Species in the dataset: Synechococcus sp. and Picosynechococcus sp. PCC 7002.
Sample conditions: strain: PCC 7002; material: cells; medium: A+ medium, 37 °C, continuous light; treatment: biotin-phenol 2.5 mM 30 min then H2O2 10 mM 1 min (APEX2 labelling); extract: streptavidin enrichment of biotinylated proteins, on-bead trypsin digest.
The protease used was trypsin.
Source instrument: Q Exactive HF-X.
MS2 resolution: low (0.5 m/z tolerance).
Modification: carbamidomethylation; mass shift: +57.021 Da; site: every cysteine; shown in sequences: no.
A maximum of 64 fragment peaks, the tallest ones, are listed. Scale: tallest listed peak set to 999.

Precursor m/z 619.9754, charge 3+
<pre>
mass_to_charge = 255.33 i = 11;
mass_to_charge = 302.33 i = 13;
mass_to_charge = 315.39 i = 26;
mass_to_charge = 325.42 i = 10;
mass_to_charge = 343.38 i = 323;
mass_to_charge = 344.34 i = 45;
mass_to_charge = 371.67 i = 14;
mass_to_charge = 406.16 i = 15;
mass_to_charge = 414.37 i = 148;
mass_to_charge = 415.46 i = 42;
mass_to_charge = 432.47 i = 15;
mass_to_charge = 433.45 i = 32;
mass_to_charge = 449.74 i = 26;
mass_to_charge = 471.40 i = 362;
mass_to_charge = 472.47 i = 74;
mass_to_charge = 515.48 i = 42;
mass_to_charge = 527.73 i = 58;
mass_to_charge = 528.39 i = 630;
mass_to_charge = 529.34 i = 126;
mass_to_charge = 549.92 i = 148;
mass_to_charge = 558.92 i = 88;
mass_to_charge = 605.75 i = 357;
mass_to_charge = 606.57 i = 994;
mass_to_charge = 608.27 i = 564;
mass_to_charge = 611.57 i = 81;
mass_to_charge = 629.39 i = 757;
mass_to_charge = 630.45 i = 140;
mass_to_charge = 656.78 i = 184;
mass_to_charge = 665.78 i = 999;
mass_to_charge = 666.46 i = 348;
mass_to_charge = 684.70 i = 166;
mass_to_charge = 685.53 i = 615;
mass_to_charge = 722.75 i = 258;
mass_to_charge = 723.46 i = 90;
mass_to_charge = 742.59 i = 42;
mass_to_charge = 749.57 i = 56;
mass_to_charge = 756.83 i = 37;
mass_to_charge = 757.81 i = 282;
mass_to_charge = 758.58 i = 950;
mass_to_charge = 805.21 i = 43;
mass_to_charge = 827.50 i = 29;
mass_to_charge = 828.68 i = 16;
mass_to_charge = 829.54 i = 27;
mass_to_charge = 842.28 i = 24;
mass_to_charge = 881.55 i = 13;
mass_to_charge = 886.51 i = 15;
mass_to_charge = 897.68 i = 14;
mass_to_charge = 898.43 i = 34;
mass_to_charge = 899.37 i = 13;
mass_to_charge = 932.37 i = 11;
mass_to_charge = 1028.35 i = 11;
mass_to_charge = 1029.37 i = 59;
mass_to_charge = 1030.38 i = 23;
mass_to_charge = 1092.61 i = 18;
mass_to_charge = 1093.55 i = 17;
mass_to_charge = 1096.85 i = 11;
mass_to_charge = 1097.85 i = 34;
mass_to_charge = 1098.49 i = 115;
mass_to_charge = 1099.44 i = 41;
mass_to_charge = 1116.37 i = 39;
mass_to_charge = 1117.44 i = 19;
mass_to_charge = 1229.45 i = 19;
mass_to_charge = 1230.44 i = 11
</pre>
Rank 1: QVEQVNEAMSITGGAPAR
Assignment confidence: 99%
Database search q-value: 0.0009
From protein: DNA-directed RNA polymerase subunit beta' (rpoC2, B1XHW1)
Position in protein: 1152-1169
Neutral mass: 1856.904 Da
Order not shown by the fragments: Q1-E7, P16-R18
Assignments:
315.39: y7++
343.38: y3
414.37: y4
471.40: y5
472.47: y5 isotope
515.48: b9++
528.39: y6
529.34: y6 isotope
549.92: b10-H2O++
558.92: b10++
606.57: b11-H2O++
611.57: y7-H2O
629.39: y7
630.45: y7 isotope
656.78: b12-H2O++
665.78: b12++
685.53: b13-H2O++
722.75: b14++
749.57: b15-H2O++
758.58: b15++
827.50: b7
828.68: b7 isotope
829.54: y9
898.43: b8
899.37: b8 isotope
1098.49: b10-H2O
1099.44: b10-H2O isotope